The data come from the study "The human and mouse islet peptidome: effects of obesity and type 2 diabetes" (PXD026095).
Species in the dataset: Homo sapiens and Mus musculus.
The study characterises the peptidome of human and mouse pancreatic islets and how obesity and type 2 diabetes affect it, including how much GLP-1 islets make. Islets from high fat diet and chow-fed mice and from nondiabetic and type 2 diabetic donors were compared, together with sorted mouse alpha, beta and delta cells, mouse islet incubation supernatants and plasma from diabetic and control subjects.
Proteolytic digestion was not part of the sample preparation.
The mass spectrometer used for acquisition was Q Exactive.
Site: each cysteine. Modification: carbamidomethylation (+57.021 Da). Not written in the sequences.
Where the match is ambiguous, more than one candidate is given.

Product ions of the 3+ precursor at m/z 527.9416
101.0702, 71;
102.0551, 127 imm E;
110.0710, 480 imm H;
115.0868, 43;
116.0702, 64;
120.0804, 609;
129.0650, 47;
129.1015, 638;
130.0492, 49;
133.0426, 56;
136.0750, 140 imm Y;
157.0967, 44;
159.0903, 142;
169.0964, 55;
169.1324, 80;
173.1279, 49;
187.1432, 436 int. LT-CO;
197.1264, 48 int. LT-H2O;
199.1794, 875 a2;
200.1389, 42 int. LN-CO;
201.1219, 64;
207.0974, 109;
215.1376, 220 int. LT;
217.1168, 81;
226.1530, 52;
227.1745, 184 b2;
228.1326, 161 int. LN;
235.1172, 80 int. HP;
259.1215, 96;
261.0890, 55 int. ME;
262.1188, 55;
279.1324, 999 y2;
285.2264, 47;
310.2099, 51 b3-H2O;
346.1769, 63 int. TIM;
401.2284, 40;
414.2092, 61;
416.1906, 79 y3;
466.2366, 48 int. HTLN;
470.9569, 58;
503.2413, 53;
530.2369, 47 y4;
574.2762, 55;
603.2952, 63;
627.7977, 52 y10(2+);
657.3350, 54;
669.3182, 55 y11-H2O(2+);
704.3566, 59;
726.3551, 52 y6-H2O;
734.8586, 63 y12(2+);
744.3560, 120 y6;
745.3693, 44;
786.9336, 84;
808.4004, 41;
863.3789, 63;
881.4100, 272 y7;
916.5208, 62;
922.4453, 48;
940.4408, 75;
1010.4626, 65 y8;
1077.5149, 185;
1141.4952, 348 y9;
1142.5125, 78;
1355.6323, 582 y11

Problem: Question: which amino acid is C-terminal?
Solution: Tyrosine [Y].

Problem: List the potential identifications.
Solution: LLTIMEHTLNHPY, secure

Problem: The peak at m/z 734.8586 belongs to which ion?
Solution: m/z 734.8586: y12(2+), the last 12 residues (LTIMEHTLNHPY), charge 2+.